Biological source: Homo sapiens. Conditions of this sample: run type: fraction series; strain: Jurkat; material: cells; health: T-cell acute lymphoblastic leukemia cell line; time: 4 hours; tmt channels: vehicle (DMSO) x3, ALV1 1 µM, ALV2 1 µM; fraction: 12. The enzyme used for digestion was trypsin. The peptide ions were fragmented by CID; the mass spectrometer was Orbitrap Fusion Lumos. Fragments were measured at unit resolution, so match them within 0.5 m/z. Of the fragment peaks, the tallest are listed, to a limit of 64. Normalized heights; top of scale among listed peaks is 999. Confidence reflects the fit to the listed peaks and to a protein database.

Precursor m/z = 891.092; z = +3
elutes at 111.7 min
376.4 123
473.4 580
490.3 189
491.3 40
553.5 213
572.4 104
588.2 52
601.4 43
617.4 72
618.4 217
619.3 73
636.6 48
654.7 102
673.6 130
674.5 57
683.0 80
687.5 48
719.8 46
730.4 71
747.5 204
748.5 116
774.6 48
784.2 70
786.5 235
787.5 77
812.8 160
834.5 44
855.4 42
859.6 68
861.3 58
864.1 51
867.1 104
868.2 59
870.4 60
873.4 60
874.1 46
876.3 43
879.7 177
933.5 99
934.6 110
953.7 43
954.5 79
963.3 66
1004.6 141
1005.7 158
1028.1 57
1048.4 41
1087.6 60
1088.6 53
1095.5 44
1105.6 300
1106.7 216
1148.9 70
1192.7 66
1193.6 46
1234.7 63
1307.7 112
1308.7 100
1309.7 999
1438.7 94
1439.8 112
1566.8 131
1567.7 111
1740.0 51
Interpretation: [TMT6plex]-DNLTLW[Dioxidation]TSDMQGDGEEQNK[TMT6plex], fairly high, 90%
Modifications: a TMT 6/10/11-plex tag on the N-terminus, dioxidation on W6 and a TMT 6/10/11-plex tag on K19
Molecular formula: C105[13C]8H177N27[15N]2O43S
Intensity explained: 57%
Bond coverage: 13 of 18
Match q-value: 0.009
Source protein: 14-3-3 protein epsilon (YWHAE, P62258)
Location: 226-244
Measured neutral mass: 2670.254 Da
Order not fixed by the main ion series: D1-L3, T7-S8, Q11-G12, G14-E15
Peaks accounted for: {"y1": 376.4, "y2-NH3": 473.4, "y2": 490.3, "y2 iso1": 491.3, "y8^2 or b7^2": 553.5, "b3": 572.4, "y3-NH3": 601.4, "y9^2": 617.4, "y3": 618.4, "y3 iso1": 619.3, "b9^2": 654.7, "b4": 673.6, "b4 iso1": 674.5, "y10^2": 683.0, "y4-NH3": 730.4, "y4": 747.5, "y4 iso1": 748.5, "b5": 786.5, "b5 iso1": 787.5, "b12^2": 812.8, "y13^2": 834.5, "y5-NH3": 859.6, "y6": 933.5, "y14-H2O^2": 934.6, "b6": 1004.6, "y7": 1048.4, "y8 or b7": 1105.6, "b8": 1192.7, "b8 iso1": 1193.6, "b9": 1307.7, "b9 iso1": 1308.7, "b10": 1438.7, "b11 or y12": 1566.8}